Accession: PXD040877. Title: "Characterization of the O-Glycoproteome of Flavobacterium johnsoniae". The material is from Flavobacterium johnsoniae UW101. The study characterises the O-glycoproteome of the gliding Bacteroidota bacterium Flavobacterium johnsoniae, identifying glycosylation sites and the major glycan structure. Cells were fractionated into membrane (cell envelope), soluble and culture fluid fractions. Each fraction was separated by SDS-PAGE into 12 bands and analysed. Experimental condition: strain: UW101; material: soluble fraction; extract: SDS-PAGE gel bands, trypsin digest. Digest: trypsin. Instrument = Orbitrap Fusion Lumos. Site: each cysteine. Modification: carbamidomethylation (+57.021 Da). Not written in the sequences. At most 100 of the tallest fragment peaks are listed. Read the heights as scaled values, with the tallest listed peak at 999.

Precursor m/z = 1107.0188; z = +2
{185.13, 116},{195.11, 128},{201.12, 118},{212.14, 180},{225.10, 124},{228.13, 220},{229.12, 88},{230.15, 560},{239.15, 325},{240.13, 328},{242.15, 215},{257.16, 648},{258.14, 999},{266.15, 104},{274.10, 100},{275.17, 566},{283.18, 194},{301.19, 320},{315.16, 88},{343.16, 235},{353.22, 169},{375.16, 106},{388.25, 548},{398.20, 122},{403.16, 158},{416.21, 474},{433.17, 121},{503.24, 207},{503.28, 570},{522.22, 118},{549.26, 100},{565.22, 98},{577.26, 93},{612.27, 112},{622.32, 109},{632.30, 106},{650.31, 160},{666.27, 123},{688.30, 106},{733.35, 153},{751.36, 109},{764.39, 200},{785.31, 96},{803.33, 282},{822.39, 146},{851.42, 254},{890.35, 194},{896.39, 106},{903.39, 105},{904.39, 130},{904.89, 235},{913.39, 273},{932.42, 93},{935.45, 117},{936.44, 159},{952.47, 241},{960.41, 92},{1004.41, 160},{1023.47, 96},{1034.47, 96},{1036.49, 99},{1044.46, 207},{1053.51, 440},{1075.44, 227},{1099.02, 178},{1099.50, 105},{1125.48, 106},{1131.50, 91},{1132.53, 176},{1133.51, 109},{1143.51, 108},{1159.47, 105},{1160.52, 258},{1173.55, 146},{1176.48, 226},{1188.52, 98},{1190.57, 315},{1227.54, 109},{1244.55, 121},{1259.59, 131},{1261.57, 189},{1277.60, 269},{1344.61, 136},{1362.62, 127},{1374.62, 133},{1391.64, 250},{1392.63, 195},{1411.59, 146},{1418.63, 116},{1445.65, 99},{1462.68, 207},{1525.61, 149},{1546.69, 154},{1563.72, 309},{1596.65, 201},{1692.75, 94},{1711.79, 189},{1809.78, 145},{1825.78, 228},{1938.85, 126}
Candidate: TKADSFTANSHTTSNFDIQK
Match confidence: firm
Modifications: none
Chemical formula: C94H145N27O35
Monoisotopic mass: 2212.0396 Da
Precursor error: -7.5 ppm
Intensity explained: 64%
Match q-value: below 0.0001
From protein: acyl-CoA oxidase (Fjoh_3394, A5FEF7)
Residues: 124-143
Peak labels: y2 = 275.17, y3 = 388.25, y4 = 503.28, y6 = 764.39, y7 = 851.42, y8 = 952.47, y9 = 1053.51, y10 = 1190.57, y11 = 1277.60, y12 = 1391.64, y13 = 1462.68, b2 = 230.15, b3 = 301.19, b4 = 416.21, b5 = 503.24, b6 = 650.31, b7 = 751.36, b8 = 822.39, b9 = 936.44, b10 = 1023.47, b11 = 1160.52, b12 = 1261.57, b13 = 1362.62, b17 = 1825.78, b17²⁺ = 913.39, b18 = 1938.85, y2-H2O = 257.16, y2-NH3 = 258.14, y8-NH3 = 935.45, y9-NH3 = 1036.49, y10-NH3 = 1173.55, y11-H2O = 1259.59, y12-NH3 = 1374.62, y13-NH3 = 1445.65, b2-H2O = 212.14, b3-H2O = 283.18, b4-H2O = 398.20, b6-H2O = 632.30, b7-H2O = 733.35, b11-NH3 = 1143.51, b12-NH3 = 1244.55, b13-H2O = 1344.61, b15-NH3 = 1546.69, b16-H2O = 1692.75, b17-H2O²⁺ = 904.39, b17-NH3²⁺ = 904.89, a6 = 622.32, a11 = 1132.53, int. DI-CO = 201.12, int. SH = 225.10, int. DI = 229.12, int. IQ = 242.15, int. ADS = 274.10, int. KAD = 315.16